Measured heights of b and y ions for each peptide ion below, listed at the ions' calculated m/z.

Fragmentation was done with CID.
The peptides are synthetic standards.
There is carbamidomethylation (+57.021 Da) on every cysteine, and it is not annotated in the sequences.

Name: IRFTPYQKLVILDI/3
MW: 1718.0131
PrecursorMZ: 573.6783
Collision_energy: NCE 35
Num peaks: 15
247.129 90 y2
360.213 50 y3
453.745 20 b7++
473.297 80 y4
517.793 30 b8++
518.309 30 b4
552.837 30 y9++
623.869 310 b10++
680.411 320 b11++
685.449 10 y6
725.421 10 y12++
736.953 699 b12++
794.466 999 b13++
813.544 20 y7
906.483 10 b7

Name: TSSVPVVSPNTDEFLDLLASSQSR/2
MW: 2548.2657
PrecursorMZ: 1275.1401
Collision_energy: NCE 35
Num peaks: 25
477.242 40 y4
564.274 80 y5
571.309 10 b6
635.311 140 y6
670.377 10 b7
748.395 70 y7
861.479 90 y8
940.455 40 y17++
976.506 100 y9
989.989 20 y18++
1088.050 999 y20++
1089.590 250 y10
1137.584 60 y21++
1184.579 20 b12
1236.658 40 y11
1365.701 40 y12
1480.728 30 y13
1581.776 20 y14
1688.801 20 b16
1695.818 10 y15
1792.871 290 y16
1879.903 370 y17
1914.969 20 b18
1978.972 70 y18
1986.007 10 b19

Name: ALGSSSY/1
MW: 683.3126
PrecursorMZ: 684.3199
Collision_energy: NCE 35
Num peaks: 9
242.150 81 b3
269.113 122 y2
329.182 338 b4
356.145 175 y3
416.214 459 b5
443.177 149 y4
500.199 702 y5
503.246 999 b6
613.283 122 y6

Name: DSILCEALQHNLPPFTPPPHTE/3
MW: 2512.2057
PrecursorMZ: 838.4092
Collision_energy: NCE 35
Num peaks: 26
483.220 10 y4
560.277 999 y10++
580.273 30 y5
641.298 70 b11++
677.325 230 y6
697.840 380 b12++
718.308 10 b6
742.370 30 y13++
746.367 80 b13++
778.373 70 y7
789.345 40 b7
794.893 20 b14++
806.399 20 y14++
862.941 20 y15++
868.427 60 b15++
902.429 20 b8
918.951 190 b16++
925.441 20 y8
962.981 10 y17++
1022.494 80 y9
1042.997 20 y18++
1099.539 30 y19++
1119.547 240 y10
1183.583 20 b21++
1281.589 10 b11
1394.673 529 b12

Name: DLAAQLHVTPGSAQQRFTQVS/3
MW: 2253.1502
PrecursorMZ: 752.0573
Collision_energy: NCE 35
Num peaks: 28
300.155 20 b3
333.177 10 y3
371.193 10 b4
434.225 20 y4
475.259 20 b9++
497.259 10 y8++
552.296 20 b11++
581.293 20 y5
595.812 10 b12++
612.335 10 b6
631.330 41 b13++
653.331 143 y12++
695.360 82 b14++
703.855 20 y13++
737.394 61 y6
759.389 10 b15++
837.440 82 b16++
848.462 20 b8
865.453 31 y7
910.974 153 b17++
942.490 20 y17++
949.510 92 b9
961.498 214 b18++
978.008 10 y18++
993.511 20 y8
1013.527 41 y19++
1025.527 999 b19++
1075.061 61 b20++

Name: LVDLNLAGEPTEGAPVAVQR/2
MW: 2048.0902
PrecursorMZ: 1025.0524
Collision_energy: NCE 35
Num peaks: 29
303.178 20 y2
402.246 30 y3
473.283 70 y4
555.314 20 b5
668.398 60 b6
669.404 500 y6
739.435 70 b7
740.441 70 y7
796.456 20 b8
797.463 190 y8
804.921 10 y16++
861.463 30 y17++
918.976 30 y18++
925.499 360 b9
926.505 150 y9
1123.599 20 b11
1124.606 999 y11
1252.642 60 b12
1253.648 120 y12
1309.663 20 b13
1310.670 390 y13
1380.701 250 b14
1381.707 310 y14
1494.791 50 y15
1576.822 80 b16
1608.834 30 y16
1647.859 30 b17
1746.927 50 b18
1874.986 20 b19

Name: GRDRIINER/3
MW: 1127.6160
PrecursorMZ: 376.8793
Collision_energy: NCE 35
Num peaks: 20
175.119 460 y1
209.606 20 y3++
214.130 80 b2
243.133 300 b4++
266.148 30 y4++
299.675 60 b5++
304.162 80 y2
322.690 20 y5++
329.157 280 b3
356.217 140 b6++
400.741 460 y6++
413.238 200 b7++
418.204 519 y3
458.254 470 y7++
477.759 999 b8++
485.258 20 b4
531.289 220 y4
536.305 30 y8++
598.342 20 b5
644.373 130 y5

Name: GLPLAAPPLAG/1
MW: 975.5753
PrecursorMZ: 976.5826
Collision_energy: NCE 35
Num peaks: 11
357.213 30 y4
454.266 989 y5
523.324 70 b6
525.303 70 y6
596.340 30 y7
620.377 60 b7
717.429 10 b8
806.477 250 y9
830.513 260 b9
901.551 999 b10
919.561 10 y10

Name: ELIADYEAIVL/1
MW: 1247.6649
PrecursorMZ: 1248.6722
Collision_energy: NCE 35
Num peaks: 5
705.345 20 b6
834.388 60 b7
905.425 410 b8
1018.509 789 b9
1117.578 999 b10

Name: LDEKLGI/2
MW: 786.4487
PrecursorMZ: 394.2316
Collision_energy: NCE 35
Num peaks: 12
132.102 20 y1
189.123 30 y2
229.118 460 b2
302.207 20 y3
337.690 20 y6++
358.161 40 b3
430.302 90 y4
486.256 20 b4
559.345 999 y5
599.340 30 b5
656.361 70 b6
674.372 460 y6

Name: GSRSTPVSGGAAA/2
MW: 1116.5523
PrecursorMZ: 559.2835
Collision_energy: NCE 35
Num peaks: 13
346.172 20 y5
433.204 90 y6
443.723 30 b10++
479.241 370 b11++
489.242 110 b5
514.760 999 b12++
532.273 20 y7
629.325 100 y8
685.363 160 b7
772.395 60 b8
829.416 20 b9
886.438 30 b10
957.475 120 b11

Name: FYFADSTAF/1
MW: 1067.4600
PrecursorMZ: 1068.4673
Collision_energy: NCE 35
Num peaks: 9
458.207 40 b3
529.245 40 b4
611.267 50 y6
644.271 140 b5
731.304 80 b6
758.336 90 y7
832.351 260 b7
903.388 999 b8
921.399 20 y8